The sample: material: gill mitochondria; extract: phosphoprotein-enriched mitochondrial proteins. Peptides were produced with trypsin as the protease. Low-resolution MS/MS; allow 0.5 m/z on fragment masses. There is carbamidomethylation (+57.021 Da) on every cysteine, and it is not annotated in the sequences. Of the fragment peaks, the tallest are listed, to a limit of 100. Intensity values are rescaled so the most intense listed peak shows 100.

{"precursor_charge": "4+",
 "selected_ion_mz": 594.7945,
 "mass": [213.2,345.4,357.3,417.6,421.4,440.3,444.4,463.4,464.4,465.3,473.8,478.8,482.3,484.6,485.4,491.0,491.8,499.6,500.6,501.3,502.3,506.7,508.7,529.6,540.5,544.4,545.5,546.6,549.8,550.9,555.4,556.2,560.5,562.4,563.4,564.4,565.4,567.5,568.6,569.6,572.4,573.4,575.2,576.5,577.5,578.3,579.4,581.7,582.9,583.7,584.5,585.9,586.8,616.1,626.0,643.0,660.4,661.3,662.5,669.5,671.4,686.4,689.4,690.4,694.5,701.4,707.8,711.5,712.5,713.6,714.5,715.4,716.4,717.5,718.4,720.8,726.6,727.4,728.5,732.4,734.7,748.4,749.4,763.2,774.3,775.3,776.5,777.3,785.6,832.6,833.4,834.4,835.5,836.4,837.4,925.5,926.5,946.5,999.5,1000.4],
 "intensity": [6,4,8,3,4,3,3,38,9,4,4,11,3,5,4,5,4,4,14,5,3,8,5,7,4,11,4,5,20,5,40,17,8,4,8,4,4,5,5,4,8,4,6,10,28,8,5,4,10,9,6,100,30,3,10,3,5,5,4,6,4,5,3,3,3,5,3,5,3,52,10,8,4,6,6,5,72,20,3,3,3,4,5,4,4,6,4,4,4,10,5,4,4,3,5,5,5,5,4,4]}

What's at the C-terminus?
Residue: lysine (K).

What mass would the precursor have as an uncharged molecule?
First m/z − 1.00728, then × 4: 2375.149 Da.

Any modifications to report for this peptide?
No reportable modification.

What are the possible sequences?
HNKHEQVDVYSNPDPQIVEK (confidence 98%)

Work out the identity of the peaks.
y6++ or y3-H2O (357.3) | y8++ (463.4) | b9++ (544.4) | b14+++ (555.4) | b10++ (626.0) | y6 (713.6) | y6 isotope (714.5) | b12++ (726.6) | b6 (774.3) | b14++ (832.6) | y8 (925.5)

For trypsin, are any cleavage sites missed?
Yes, 1; the enzyme did not cut after K3.